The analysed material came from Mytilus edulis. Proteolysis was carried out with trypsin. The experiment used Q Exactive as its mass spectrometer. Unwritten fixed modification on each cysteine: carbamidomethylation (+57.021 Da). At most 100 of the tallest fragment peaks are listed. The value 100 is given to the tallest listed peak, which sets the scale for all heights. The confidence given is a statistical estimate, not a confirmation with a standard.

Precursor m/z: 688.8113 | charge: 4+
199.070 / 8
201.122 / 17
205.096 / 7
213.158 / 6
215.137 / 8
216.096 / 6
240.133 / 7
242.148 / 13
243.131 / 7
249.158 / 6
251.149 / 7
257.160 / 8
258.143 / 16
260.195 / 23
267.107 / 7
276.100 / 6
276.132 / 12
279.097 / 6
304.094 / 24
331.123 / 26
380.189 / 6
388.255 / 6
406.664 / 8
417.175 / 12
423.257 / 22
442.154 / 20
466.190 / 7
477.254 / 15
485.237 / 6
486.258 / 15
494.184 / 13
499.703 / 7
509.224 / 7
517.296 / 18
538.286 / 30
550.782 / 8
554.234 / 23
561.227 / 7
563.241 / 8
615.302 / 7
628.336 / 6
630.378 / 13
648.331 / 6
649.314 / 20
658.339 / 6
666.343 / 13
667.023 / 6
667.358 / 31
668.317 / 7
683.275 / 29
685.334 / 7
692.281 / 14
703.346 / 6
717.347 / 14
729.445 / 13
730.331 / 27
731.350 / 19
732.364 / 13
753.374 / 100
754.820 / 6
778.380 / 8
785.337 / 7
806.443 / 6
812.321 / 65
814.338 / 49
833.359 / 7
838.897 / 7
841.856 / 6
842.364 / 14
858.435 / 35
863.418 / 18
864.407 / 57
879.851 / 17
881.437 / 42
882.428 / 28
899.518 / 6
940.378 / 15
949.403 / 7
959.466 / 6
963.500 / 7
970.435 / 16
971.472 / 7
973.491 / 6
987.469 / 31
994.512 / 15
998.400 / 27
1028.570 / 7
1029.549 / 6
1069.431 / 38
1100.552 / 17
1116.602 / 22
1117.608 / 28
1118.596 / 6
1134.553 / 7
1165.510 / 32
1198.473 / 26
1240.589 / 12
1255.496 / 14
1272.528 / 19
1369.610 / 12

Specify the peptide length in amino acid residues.
22 residues in total.

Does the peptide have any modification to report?
Yes (methylation on E2).

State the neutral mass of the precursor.
A neutral mass of 2751.216 Da follows from (m/z − 1.00728) × 4.

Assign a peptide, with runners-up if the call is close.
CE(me)IHEEWAEGKEDMLQSQDYLK, probability 0.90

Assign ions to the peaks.
QS internal = 216.10 | KE-18 internal = 240.13 | LQ internal = 242.15 | IH internal = 251.15 | KE internal = 258.14 | y(2) = 260.20 | HE internal = 267.11 | a(2) = 276.10 | DY internal = 279.10 | b(2) = 304.09 | SQD internal = 331.12 | IHE internal = 380.19 | b(6)^2 = 406.66 | b(3) = 417.18 | y(3) = 423.26 | SQDY internal = 494.18 | b(7)^2 = 499.70 | y(4) = 538.29 | b(4) = 554.23 | y(5)-18 = 648.33 | y(5)-17 = 649.31 | y(5) = 666.34 | b(5) = 683.28 | y(6) = 753.37 | b(6) = 812.32 | b(13)^2 = 814.34 | y(7)-18 = 863.42 | y(7)-17 = 864.41 | b(14)^2 = 879.85 | y(7) = 881.44 | y(8) = 994.51 | b(7) = 998.40 | b(8) = 1069.43 | b(9) = 1198.47 | y(10) = 1240.59 | b(10) = 1255.50 | y(11) = 1369.61

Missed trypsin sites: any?
Yes, 1: after K11.

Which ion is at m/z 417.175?
For m/z 417.175, the assignment is b(3): the first 3 residues (CEI), charge 1+.

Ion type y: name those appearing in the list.
y2, y3, y4, y5, y6, y7, y8, y10 and y11.

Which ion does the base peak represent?
m/z 753.374 is due to y(6), that is, the last 6 residues (SQDYLK), charge 1+.